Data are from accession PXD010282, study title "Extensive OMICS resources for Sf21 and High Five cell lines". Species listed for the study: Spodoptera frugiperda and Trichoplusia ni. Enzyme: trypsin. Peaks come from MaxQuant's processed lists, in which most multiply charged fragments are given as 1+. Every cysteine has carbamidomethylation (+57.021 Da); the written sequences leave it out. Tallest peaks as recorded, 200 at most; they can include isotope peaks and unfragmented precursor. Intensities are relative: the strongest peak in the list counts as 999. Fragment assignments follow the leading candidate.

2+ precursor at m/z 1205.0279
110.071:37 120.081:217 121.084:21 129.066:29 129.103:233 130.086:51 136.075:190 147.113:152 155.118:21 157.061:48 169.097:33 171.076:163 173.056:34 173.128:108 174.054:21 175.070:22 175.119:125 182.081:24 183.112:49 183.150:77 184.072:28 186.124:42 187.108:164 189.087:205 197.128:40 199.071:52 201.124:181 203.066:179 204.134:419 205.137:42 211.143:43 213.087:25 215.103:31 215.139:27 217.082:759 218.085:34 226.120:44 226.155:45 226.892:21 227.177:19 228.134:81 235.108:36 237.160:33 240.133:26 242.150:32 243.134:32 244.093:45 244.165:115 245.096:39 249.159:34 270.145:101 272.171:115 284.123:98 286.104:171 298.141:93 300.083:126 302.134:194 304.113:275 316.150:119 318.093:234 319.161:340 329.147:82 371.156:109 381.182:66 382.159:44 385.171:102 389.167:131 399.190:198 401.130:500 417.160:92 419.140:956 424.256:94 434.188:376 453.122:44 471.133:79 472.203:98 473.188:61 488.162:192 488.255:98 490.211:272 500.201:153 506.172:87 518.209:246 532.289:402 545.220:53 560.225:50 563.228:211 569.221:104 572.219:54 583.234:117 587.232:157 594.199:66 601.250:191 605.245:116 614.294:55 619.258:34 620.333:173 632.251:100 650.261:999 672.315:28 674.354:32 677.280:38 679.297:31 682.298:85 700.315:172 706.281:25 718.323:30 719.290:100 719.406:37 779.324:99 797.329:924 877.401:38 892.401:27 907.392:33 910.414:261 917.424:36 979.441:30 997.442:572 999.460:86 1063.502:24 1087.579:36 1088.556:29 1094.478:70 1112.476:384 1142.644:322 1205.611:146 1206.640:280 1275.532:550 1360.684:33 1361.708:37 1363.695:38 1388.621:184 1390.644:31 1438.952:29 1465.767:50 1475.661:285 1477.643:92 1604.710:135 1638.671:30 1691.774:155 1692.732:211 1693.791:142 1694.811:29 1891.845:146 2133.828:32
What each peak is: y1 at 147.11, y2 at 204.13, y3 at 319.16, y4 at 434.19, y5 at 563.23, y6 at 650.26, y7 at 797.33, y8 at 910.41, y9 at 997.44, y10 at 1112.48, y11 at 1275.53, y12 at 1388.62, y13 at 1475.66, y17 at 1891.85, b2 at 217.08, b3 at 304.11, b4 at 419.14, b5 at 518.21, b6 at 605.25, b7 at 718.32, y1-H2O at 129.10, y1-NH3 at 130.09, y2-H2O at 186.12, y2-NH3 at 187.11, y3-NH3 at 302.13, y4-NH3 at 417.16, y5-H2O at 545.22, y6-H2O at 632.25, y7-H2O at 779.32, y8-H2O at 892.40, y9-H2O at 979.44, b2-H2O at 199.07, b3-H2O at 286.10, b4-H2O at 401.13, b5-H2O at 500.20, b6-H2O at 587.23, b7-H2O at 700.32, a2 at 189.09, a5 at 490.21, internal DG at 173.06, internal SL-CO at 173.13, internal DS-CO at 175.07, internal SL-H2O at 183.11, internal SL at 201.12, internal DS at 203.07, internal DV at 215.10, internal FS at 235.11, internal DSL-H2O at 298.14, internal DSD-H2O at 300.08, internal DSL at 316.15, internal DSD at 318.09, internal SDVS at 389.17, F immonium at 120.08, Y immonium at 136.08, F immonium 13C at 121.08, y2 13C at 205.14, b2 13C at 218.09
Peptide matches: {"TDSDVSLSESLYDSLFSEDDGK": 0.99}
PTMs: none | Backbone bonds with an ion: 19 of 21 | Precursor neutral mass: 2408.041 Da